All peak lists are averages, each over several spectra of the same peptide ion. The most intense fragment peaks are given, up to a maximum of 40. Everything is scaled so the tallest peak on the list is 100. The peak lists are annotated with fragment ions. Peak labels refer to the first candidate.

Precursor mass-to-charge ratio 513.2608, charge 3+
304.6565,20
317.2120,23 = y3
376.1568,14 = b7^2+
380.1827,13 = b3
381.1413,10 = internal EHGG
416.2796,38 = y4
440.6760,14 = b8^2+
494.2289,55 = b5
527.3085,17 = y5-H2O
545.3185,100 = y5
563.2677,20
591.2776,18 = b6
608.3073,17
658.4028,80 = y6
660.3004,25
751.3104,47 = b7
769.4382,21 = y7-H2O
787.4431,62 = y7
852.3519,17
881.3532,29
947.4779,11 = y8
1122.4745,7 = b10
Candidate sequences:
#1 LEHGGPC(cam)ELEVLGK (0.99)
Formula: C66H108N18O22S; Backbone bonds with an ion: 8 of 13; Order taken from the database: L1-H3, L12-K14

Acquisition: Species sampled: Zea mays. The peptide ions were fragmented by CID.